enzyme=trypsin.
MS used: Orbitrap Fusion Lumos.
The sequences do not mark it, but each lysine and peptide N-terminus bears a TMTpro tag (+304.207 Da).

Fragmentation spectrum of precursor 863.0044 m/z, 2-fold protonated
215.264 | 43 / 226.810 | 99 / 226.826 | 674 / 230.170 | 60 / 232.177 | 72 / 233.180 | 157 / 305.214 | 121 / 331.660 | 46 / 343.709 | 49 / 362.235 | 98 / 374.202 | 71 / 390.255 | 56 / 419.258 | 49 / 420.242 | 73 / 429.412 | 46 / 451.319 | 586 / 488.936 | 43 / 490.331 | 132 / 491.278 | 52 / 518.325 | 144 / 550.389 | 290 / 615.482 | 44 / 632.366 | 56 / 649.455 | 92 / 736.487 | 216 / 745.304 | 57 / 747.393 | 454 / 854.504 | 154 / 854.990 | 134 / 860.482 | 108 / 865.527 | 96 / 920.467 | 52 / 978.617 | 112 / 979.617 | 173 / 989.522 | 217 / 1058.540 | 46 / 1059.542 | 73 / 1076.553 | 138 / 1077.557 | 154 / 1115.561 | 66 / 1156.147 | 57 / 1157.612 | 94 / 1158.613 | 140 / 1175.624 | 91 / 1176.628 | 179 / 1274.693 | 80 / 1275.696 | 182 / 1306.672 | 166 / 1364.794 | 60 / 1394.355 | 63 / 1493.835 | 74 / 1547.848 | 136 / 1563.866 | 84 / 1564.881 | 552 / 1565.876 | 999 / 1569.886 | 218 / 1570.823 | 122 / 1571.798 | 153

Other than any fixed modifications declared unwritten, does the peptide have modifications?
No, none.

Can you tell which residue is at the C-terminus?
Lysine (K)

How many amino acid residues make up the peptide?
The peptide has 11 residues.

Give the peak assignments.
- y1 +K, 451.319
- y2 +V, 550.389
- y3 +V, 649.455
- y4 +S, 736.487
- y5 +E, 865.527
- y6 +L, 978.617
- b1 +G, 362.235
- b2 +G, 419.258
- b3 +V, 518.325
- b4 +N, 632.366
- b5 +D, 747.393
- b6 +L, 860.482
- b7 +E, 989.522
- b8 +S, 1076.553
- b9 +V, 1175.624
- b10 +V, 1274.693
- b8-H2O, 1058.540
- b9-H2O, 1157.612
- a3, 490.331
- cleaved tag, 305.214
- b8 13C, 1077.557

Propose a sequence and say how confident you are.
GGVNDLESVVK (99%)

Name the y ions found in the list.
y1, y2, y3, y4, y5 and y6.

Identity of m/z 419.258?
The peak at m/z 419.258 is the ion b2, which here means the first 2 residues (GG), charge 1+.